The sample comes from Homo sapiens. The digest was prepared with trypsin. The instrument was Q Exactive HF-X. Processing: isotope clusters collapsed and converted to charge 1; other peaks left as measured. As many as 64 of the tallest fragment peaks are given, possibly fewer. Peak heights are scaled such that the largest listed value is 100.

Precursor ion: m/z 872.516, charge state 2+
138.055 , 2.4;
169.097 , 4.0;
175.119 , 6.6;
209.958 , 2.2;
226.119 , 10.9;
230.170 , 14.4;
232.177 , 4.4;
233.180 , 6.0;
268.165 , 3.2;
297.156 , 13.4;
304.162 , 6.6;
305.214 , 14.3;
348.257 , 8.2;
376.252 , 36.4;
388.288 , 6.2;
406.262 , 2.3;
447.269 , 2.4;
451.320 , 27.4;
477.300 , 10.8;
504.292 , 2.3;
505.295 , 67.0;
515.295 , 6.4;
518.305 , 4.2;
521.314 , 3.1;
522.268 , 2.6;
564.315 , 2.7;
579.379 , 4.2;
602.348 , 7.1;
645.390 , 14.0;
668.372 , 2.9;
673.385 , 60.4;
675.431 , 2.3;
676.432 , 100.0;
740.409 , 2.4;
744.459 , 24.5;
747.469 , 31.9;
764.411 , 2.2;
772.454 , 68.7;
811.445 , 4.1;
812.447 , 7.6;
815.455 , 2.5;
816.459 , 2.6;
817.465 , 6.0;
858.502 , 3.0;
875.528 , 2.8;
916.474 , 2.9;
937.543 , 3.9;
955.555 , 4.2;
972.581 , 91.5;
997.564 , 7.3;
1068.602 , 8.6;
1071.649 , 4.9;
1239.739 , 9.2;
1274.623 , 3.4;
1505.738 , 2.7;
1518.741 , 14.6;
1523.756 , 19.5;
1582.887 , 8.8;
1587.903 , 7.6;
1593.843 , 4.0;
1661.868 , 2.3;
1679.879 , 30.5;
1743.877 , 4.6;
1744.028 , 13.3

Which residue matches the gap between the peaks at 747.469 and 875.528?
That is a gap of 128.059, so it matches glutamine (Q) (residue mass 128.059).

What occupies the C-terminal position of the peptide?
Lysine, i.e. K.

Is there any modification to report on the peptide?
Yes. What should be reported: a TMTpro tag on the N-terminus and a TMTpro tag on K11.

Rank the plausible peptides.
[+304.2071]-AEPAVPQAPQK[+304.2071]
Confidence in the match: 0.99

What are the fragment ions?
{"676.432": "y3", "972.581": "y6", "772.454": "b5", "505.295": "b2", "673.385": "b4", "376.252": "b1", "747.469": "y4", "451.320": "y1", "744.459": "a5", "305.214": "cleaved tag", "645.390": "a4", "297.156": "PQA internal", "1744.028": "p", "226.119": "PQ internal", "477.300": "a2", "1239.739": "y9", "1068.602": "b8", "348.257": "a1", "997.564": "b7", "602.348": "b3", "1071.649": "y7", "579.379": "y2", "955.555": "y6-NH3", "169.097": "PA internal", "268.165": "PAV internal", "858.502": "y5-NH3", "875.528": "y5", "564.315": "PAVPQA internal", "522.268": "PQAPQ internal"}

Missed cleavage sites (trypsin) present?
No.